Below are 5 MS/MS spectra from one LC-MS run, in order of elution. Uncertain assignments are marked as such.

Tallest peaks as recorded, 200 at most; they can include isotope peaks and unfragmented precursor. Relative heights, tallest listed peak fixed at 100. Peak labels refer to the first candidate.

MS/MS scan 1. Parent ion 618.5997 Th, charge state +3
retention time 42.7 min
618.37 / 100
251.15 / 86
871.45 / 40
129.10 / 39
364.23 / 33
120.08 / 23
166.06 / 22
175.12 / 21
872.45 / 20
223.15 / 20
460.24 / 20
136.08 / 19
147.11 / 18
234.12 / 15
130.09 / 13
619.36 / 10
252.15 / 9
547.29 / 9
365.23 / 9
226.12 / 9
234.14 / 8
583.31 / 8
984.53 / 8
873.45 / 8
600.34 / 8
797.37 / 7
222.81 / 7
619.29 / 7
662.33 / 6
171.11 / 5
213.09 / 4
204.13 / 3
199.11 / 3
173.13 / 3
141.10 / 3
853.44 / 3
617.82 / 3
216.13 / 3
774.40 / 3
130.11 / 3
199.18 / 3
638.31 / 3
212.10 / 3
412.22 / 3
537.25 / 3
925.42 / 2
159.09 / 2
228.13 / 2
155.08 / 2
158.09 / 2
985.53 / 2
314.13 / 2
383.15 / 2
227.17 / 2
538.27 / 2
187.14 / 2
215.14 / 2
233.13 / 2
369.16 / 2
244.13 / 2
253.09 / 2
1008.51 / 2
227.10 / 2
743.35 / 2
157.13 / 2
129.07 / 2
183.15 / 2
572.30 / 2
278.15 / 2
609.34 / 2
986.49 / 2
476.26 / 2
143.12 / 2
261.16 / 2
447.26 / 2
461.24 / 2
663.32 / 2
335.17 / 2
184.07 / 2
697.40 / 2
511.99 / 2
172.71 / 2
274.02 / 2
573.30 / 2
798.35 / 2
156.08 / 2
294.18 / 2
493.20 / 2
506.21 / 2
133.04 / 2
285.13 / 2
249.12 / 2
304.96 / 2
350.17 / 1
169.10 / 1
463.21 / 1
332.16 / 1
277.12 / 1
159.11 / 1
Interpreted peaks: 147.11 y1; 278.15 y2; 335.17 y3; 537.25 y5; 797.37 y7; 925.42 y9; 463.21 y9^2; 383.15 b6^2; 493.20 b8^2; 129.10 y1-H2O; 130.09 y1-NH3; 120.08 Imm-F; 136.08 Imm-Y; 130.11 y1-H2O iso1
Match: NNHFDHYGAPYAMGMK as its M+1 isotope
ID confidence: more likely than not, 70%

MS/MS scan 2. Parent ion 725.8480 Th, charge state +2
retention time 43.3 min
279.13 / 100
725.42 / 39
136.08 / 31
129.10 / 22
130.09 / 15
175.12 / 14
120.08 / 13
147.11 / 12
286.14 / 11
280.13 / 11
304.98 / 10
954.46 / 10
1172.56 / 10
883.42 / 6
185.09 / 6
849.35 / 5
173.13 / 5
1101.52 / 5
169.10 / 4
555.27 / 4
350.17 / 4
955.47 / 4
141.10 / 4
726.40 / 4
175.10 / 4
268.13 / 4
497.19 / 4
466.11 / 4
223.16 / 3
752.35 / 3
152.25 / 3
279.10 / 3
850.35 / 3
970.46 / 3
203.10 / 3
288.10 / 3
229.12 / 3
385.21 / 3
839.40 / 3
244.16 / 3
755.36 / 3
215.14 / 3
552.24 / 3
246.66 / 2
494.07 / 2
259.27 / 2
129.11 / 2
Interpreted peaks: 279.13 y2; 350.17 y3; 203.10 b2; 755.36 b8; 883.42 b9; 954.46 b10; 1101.52 b11; 1172.56 b12; 185.09 b2-H2O; 286.14 b3-H2O; 385.21 b4-H2O; 175.10 a2; 141.10 int AP-CO; 169.10 int AP; 120.08 Imm-F; 136.08 Imm-Y; 280.13 y2 iso1
Match: TTTVSGAHQAFAPY
ID confidence: highly likely, 85%

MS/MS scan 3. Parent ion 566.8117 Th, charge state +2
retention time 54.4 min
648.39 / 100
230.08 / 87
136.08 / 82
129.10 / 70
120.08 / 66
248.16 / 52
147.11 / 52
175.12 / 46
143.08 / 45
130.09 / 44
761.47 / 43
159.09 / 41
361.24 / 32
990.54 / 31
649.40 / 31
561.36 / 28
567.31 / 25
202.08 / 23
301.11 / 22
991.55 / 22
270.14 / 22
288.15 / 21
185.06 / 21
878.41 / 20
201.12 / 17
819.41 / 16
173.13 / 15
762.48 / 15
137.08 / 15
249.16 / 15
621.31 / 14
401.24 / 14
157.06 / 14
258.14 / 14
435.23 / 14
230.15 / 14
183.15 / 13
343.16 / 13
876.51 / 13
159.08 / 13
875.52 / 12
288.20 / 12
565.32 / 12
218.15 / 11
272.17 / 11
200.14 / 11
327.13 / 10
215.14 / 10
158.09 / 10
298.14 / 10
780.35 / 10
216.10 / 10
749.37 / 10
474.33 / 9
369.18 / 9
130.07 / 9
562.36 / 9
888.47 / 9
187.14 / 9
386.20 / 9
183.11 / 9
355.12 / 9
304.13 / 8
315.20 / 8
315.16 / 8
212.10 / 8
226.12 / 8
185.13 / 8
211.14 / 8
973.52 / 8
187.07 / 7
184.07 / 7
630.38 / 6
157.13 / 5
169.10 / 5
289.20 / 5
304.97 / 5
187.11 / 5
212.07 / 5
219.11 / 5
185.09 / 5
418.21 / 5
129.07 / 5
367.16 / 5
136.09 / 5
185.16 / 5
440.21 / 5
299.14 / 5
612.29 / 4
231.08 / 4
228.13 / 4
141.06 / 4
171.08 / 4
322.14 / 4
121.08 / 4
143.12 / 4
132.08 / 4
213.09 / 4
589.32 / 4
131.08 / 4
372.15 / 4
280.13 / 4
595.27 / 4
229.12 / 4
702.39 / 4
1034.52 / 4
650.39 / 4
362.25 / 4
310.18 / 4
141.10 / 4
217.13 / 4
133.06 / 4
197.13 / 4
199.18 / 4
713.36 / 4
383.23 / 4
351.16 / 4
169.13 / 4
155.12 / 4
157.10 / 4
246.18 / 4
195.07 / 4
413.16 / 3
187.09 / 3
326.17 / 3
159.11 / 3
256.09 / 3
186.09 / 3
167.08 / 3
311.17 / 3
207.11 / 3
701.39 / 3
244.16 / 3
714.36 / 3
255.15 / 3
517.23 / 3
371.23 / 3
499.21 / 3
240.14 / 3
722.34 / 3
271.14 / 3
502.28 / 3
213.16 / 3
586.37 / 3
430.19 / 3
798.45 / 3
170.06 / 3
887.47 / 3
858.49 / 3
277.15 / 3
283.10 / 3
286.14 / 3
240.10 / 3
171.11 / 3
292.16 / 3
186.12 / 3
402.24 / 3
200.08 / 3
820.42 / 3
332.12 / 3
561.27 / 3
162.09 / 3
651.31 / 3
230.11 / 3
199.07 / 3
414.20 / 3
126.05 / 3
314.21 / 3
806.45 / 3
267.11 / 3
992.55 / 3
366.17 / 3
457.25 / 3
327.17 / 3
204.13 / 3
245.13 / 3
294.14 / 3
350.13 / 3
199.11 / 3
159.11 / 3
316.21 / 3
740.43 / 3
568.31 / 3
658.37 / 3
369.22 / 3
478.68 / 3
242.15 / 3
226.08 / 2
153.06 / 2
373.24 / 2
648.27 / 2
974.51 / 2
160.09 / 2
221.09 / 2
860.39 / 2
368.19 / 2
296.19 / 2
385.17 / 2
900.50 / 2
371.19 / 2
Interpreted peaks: 147.11 y1; 248.16 y2; 361.24 y3; 474.33 y4; 561.36 y5; 648.39 y6; 761.47 y7; 876.51 y8; 990.54 y9; 143.08 b2; 372.15 b4; 129.10 y1-H2O; 130.09 y1-NH3; 230.15 y2-H2O; 630.38 y6-H2O; 858.49 y8-H2O; 973.52 y9-NH3; 240.10 b3-NH3; 355.12 b4-NH3; 270.14 int ISS-H2O; 288.15 int ISS; 296.19 int SLL-H2O; 301.11 int ANN[Deamidated]; 314.21 int SLL; 343.16 int NN[Deamidated]I; 401.24 int ISSL; 414.20 int ANN[Deamidated]I; 249.16 y2 iso1; 362.25 y3 iso1; 402.24 int ISSL iso1; 562.36 y5 iso1; 649.40 y6 iso1; 762.48 y7 iso1; 991.55 y9 iso1; 992.55 y9 iso2
Match: AANN[Deamidated]ISSLLTK
ID confidence: about even, 55%
Next best: AAN[Deamidated]NISSLLTK (about even, 45%)
Same sequence; the site is what is uncertain.

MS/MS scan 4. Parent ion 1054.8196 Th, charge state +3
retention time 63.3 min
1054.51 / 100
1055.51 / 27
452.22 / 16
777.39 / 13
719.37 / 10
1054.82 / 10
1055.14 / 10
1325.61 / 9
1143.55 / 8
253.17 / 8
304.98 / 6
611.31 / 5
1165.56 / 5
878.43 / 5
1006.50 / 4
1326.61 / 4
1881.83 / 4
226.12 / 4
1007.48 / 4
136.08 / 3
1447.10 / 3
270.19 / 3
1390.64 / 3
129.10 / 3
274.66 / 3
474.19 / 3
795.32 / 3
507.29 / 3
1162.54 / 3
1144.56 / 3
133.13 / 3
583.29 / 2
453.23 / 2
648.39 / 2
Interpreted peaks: 452.22 y3; 777.39 y6; 878.43 y7; 1006.50 y8; 1143.55 y9; 270.19 b2; 611.31 b5; 1162.54 b10; 1325.61 b11; 1881.83 b16; 253.17 b2-NH3; 136.08 Imm-Y; 1326.61 b11 iso1
Match: LRPEDSFMSVYPMQAEHHQTPLDYNR as its M+1 isotope
ID confidence: highly likely, 90%

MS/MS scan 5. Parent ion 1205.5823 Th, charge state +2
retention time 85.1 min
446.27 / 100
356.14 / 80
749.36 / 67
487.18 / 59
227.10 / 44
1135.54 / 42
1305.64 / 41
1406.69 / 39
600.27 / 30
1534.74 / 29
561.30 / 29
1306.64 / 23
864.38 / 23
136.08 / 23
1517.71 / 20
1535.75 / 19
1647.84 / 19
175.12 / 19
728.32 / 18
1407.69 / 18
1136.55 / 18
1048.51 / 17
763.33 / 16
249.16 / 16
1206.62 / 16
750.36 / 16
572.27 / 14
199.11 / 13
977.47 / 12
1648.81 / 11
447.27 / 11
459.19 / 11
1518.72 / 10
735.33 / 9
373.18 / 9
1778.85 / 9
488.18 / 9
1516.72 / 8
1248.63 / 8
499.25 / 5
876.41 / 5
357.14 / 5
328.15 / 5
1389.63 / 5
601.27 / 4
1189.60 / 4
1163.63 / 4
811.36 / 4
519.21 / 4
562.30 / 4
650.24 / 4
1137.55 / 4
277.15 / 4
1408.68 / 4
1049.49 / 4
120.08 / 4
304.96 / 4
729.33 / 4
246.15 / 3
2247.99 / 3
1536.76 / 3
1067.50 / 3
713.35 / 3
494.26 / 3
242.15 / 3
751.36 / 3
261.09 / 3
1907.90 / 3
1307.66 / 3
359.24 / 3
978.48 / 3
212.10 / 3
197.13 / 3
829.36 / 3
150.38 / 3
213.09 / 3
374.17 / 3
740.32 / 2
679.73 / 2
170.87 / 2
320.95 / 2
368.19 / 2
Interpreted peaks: 175.12 y1; 246.15 y2; 359.24 y3; 446.27 y4; 561.30 y5; 749.36 y7; 864.38 y8; 977.47 y9; 1048.51 y10; 1135.54 y11; 1248.63 y12; 1305.64 y13; 1406.69 y14; 1534.74 y15; 1647.84 y16; 1778.85 y17; 1907.90 y18; 1067.50 y20^2; 277.15 b2; 763.33 b6; 876.41 b7; 1516.72 y15-H2O; 1517.71 y15-NH3; 249.16 a2; 735.33 a6; 199.11 int PE-CO; 227.10 int PE; 242.15 int IQ; 261.09 int EM; 356.14 int PEE; 487.18 int PEEM; 519.21 int YPEE; 600.27 int PEEMI; 728.32 int PEEMIQ; 136.08 Imm-Y; 447.27 y4 iso1; 488.18 int PEEM iso1; 562.30 y5 iso1; 601.27 int PEEMI iso1; 729.33 int PEEMIQ iso1; 750.36 y7 iso1; 751.36 y7 iso2; 978.48 y9 iso1; 1136.55 y11 iso1; 1137.55 y11 iso2; 1306.64 y13 iso1; 1307.66 y13 iso2; 1407.69 y14 iso1; 1408.68 y14 iso2; 1518.72 y15-NH3 iso1; 1535.75 y15 iso1; 1536.76 y15 iso2
Match: IYPEEMIQTGISAIDGMN[Deamidated]SIAR
ID confidence: almost certain, 99%

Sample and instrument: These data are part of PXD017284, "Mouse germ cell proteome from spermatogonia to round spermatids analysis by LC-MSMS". Species sampled: Mus musculus. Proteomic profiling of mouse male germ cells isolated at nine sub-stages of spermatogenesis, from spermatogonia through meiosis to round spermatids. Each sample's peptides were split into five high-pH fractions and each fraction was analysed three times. Experimental condition: material: male germ cells; fraction: fraction 3. The digesting enzyme was trypsin. The fragmentation method was HCD, and the measurements were made on Q Exactive HF.